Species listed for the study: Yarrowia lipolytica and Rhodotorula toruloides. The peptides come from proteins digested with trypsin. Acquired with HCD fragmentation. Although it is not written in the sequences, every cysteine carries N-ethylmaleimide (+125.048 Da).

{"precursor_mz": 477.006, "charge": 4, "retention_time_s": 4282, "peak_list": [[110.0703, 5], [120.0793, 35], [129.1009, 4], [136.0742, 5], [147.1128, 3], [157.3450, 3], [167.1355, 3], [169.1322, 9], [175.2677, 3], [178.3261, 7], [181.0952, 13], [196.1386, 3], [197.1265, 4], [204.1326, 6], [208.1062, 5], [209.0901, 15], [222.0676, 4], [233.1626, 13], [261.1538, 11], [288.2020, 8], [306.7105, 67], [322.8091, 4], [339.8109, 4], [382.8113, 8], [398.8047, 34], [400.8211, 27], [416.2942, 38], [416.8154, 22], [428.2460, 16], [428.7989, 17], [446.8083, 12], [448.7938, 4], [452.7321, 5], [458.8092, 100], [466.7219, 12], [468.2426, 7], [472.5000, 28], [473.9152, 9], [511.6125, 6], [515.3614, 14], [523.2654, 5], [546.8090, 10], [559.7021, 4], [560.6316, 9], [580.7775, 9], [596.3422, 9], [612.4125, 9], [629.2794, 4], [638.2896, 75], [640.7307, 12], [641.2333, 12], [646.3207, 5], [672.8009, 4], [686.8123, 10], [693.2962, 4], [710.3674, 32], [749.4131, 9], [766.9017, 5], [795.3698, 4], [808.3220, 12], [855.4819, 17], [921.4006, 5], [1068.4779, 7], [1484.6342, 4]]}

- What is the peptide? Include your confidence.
  QPFLCVHIDDPVLRK, very strong

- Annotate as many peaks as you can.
  110.0703: imm H
120.0793: imm F
129.1009: y1-H2O
147.1128: y1
169.1322: int PV-CO
197.1265: int PV
208.1062: b2-H2O
209.0901: b2-NH3
306.7105: y5(2+)
416.2942: y3
466.7219: b7-H2O(2+)
472.5000: parent-H2O(4+)
473.9152: y11(3+)
511.6125: y12(3+)
515.3614: y4
523.2654: b8-H2O(2+)
546.8090: y9(2+)
560.6316: y13(3+)
580.7775: b9-H2O(2+)
596.3422: y10(2+)
612.4125: y5
638.2896: b10-H2O(2+)
686.8123: b11-H2O(2+)
710.3674: y11(2+)
766.9017: y12(2+)
795.3698: b6-H2O

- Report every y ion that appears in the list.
  y1, y3, y4, y5, y9, y10, y11, y12 and y13.

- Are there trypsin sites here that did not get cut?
  1 altogether: after R14.

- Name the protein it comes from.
  WD repeat protein 82 (Rt10032_c14g5364, A0A511KLY6, Rhodotorula toruloides), residues 207 to 221; it is shared, with other genes numbering 2.

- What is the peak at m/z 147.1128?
  Identity of m/z 147.1128: y1 - the last residue (K), charge 1+.